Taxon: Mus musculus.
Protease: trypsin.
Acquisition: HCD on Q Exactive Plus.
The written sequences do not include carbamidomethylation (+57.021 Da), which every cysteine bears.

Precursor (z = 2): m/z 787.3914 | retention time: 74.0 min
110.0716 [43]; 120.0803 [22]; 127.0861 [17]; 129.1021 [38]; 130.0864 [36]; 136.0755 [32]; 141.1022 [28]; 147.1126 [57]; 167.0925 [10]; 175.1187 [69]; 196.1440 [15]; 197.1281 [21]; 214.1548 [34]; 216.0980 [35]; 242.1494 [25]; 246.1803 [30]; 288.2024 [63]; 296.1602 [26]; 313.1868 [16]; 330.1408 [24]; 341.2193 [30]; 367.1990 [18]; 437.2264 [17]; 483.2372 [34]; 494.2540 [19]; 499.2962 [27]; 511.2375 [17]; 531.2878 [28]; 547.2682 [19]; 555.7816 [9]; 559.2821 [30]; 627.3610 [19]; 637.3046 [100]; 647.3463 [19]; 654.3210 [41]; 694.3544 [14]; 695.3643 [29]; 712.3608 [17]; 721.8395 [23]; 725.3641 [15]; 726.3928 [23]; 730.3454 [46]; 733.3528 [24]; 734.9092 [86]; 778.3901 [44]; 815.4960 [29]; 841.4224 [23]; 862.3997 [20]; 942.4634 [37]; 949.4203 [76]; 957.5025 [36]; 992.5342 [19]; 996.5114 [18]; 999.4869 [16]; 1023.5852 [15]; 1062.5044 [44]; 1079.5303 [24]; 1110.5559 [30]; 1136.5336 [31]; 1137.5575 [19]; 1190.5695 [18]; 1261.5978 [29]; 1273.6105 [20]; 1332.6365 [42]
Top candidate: QLAAQISESDLNER
ID confidence: 99%
Formula: C64H108N20O26; Calculated monoisotopic mass: 1572.7744 Da; Precursor error: -3.9 ppm; Share of listed intensity explained: 25%; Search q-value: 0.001; Cleavage: one end was not made by the enzyme
Identified fragments: y8 = 949.4203, y1 = 175.1187, p-H2O++ = 778.3901, y9 = 1062.5044, y12 = 1332.6365, a2 = 214.1548, y11 = 1261.5978, y4 = 531.2878, b3-NH3 = 296.1602, b2 = 242.1494, y6 = 733.3528, y10 = 1190.5695, b4-NH3 = 367.1990, b3 = 313.1868